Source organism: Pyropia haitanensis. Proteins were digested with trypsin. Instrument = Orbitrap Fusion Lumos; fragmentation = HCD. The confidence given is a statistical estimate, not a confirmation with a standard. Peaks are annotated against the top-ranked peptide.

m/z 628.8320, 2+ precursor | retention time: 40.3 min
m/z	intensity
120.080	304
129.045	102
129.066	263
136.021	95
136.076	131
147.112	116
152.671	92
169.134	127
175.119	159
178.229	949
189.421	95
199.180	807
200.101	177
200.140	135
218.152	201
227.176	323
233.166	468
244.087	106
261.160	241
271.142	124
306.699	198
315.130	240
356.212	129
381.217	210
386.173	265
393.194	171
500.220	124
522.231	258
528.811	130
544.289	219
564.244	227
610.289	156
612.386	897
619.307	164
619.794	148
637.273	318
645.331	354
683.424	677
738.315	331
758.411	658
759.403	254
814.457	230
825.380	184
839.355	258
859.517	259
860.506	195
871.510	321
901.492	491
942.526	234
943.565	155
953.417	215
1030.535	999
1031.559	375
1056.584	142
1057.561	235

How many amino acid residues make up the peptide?
Length: 12 residues.

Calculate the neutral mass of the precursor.
Result 1255.649 Da; calc: (m/z − 1.00728) × 2.

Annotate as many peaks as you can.
y1+ 147.112
y2+ 218.152
y3+ 381.217
y5+ 645.331
y6+ 758.411
y7+ 871.510
y8+ 942.526
y9+ 1057.561
b2+ 129.066
b3+ 200.101
b4+ 315.130
b5+ 386.173
y2-H2O+ 200.140
immonium Y 136.076

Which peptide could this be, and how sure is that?
AGADAILTYYAK
How sure: 0.99
Another precursor seems to contribute: LIESMAPGIIGR (2+, m/z 628.86): y1+ 175.119, b2+ 227.176, y6+ 612.386, y7+ 683.424, y9+ 901.492, y10+ 1030.535